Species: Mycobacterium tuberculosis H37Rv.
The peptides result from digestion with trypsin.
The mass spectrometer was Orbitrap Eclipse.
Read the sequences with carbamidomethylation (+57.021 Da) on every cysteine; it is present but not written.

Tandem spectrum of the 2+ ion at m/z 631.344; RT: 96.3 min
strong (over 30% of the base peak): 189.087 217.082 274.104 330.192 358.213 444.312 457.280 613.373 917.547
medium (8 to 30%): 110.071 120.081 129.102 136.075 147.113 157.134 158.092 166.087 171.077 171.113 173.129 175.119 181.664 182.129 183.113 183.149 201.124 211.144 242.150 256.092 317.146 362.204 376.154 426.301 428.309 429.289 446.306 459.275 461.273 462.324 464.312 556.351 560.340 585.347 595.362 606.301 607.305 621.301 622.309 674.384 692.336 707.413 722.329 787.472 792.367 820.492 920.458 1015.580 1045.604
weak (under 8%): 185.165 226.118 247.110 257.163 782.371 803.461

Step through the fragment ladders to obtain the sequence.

Converting the precursor at m/z 631.344 (2+) to neutral mass gives 1260.673 Da.

We read the y series from the C-terminus, starting from water plus a proton (19.018):
y1 147.113: +128.095 = K
y3 362.204: +215.091 = a gap that could be N + T, or Q + S
y4 461.273: +99.069 = V
y5 560.340: +99.067 = V
y6 707.413: +147.073 = F
y7 820.492: +113.079 = L/I
y8 917.547: +97.055 = P
y(n) 1045.604: +128.057 = a gap that could be Q, or A + G
MH+ minus the last y ion: 216.08 = a gap that could be D + T, or E + S

b series | from N-terminus | start H+ (1.007):
b2 217.082: +216.075 = a gap that could be D + T, or E + S
b3 274.104: +57.022 = G

The complement of y 917.547 lies 71.04 from b 274.104: A

Reading, N- to C-terminus: <gap 216.075>GAPLFVV<gap 215.091>K (unresolved stretches are given as masses). Any L could be I.

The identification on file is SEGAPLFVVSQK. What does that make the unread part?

- SE: calculated 216.075, observed 216.075
- SQ: calculated 215.091, observed 215.091
Peptide mass: 1260.671 Da (calculated).

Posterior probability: 0.99
What each peak is: 147.113 (y1) | 362.204 (y3) | 461.273 (y4) | 560.340 (y5) | 707.413 (y6) | 820.492 (y7) | 917.547 (y8) | 459.275 (y8(2+)) | 1045.604 (y10) | 217.082 (b2) | 274.104 (b3) | 129.102 (y1-H2O) | 257.163 (y2-H2O) | 803.461 (y7-NH3) | 256.092 (b3-H2O) | 189.087 (a2) | 226.118 (internal GAP) | 358.213 (internal PLF) | 457.280 (internal PLFV) | 556.351 (internal PLFVV) | 120.081 (Imm-F)